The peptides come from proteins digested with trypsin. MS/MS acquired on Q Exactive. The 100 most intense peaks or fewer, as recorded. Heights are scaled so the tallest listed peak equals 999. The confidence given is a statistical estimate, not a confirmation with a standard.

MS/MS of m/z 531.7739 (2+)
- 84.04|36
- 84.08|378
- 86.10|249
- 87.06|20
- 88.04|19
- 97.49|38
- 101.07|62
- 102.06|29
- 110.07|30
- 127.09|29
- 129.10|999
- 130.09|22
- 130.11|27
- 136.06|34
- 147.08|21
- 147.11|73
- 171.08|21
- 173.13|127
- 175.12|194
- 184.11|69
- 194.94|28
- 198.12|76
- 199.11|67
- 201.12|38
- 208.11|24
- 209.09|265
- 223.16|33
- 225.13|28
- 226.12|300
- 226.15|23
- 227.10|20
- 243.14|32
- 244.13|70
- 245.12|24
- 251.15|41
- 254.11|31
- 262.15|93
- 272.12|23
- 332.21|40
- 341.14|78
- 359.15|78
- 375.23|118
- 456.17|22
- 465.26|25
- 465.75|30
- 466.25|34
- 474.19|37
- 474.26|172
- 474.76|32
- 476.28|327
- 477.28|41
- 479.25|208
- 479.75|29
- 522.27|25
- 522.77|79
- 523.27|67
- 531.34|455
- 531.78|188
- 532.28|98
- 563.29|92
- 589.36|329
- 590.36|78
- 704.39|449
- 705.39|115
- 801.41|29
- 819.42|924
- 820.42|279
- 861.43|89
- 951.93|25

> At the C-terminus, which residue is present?
R = arginine.

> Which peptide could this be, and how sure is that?
N[+0.9840]KDDLTLSR, 99%

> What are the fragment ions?
* 175.12 = y1
* 262.15 = y2
* 375.23 = y3
* 476.28 = y4
* 589.36 = y5
* 704.39 = y6
* 819.42 = y7
* 474.26 = y8++
* 244.13 = b2
* 359.15 = b3
* 474.19 = b4
* 801.41 = b7
* 245.12 = y2-NH3
* 465.26 = y8-H2O++
* 465.75 = y8-NH3++
* 226.12 = b2-H2O
* 227.10 = b2-NH3
* 341.14 = b3-H2O
* 456.17 = b4-H2O
* 88.04 = a1
* 522.77 = p-H2O++
* 531.78 = p++
* 173.13 = internal-LS-CO
* 201.12 = internal-LS
* 84.08 = immonium K-NH3
* 86.10 = immonium L/I
* 466.25 = y8-NH3++ M+1
* 474.76 = y8++ M+1
* 477.28 = y4 M+1
* 523.27 = p-H2O++ M+1
* 532.28 = p++ M+1
* 590.36 = y5 M+1
* 705.39 = y6 M+1
* 820.42 = y7 M+1

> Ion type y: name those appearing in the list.
y1, y2, y3, y4, y5, y6, y7 and y8.